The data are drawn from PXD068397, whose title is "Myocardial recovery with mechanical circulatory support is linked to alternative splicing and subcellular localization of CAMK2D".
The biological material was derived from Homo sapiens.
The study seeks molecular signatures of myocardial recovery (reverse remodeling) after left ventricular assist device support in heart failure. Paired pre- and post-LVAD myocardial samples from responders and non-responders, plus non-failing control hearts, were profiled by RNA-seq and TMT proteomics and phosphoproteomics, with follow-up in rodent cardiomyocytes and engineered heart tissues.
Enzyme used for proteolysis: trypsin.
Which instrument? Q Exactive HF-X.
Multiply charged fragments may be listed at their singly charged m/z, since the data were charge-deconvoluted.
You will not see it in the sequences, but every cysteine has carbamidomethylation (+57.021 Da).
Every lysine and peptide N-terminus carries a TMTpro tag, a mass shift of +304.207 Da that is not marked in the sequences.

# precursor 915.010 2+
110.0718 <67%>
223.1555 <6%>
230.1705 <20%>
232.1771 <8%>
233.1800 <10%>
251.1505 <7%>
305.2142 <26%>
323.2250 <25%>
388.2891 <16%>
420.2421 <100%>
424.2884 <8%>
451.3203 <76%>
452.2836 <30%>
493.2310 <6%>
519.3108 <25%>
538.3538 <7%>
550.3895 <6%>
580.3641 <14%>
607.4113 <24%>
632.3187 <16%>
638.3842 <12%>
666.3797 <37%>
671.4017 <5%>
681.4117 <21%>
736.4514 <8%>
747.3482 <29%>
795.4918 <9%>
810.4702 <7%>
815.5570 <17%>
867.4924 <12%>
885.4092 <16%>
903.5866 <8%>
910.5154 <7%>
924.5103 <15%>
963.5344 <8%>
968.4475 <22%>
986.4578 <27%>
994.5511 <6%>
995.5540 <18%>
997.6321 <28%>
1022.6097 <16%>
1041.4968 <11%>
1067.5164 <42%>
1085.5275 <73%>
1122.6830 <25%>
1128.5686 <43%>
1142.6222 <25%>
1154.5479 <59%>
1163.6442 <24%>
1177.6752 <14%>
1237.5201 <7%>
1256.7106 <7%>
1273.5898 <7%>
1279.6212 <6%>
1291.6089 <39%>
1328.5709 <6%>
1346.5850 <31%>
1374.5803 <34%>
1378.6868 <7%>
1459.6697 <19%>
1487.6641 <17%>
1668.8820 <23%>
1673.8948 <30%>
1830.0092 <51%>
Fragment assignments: {"451.3203": "y(1) +K", "550.3895": "y(2) +V", "607.4113": "y(3) +G", "736.4514": "y(4) +E", "867.4924": "y(5) +M", "995.5540": "y(6) +Q", "1163.6442": "y(8) +PA", "420.2421": "b(1) +D", "519.3108": "b(2) +V", "666.3797": "b(3) +F", "638.3842": "a(3)", "305.2142": "whole tag"}
Assignment: DVFPAQMEGVK
Conf.: high, 99%
Mods: only the fixed ones
Elemental formula: C70[13C]14H135N15[15N]4O23S
Calculated monoisotopic mass: 1828.0050 Da
Neutral mass: 1828.005 Da
Stretches of unproven order: P4-A5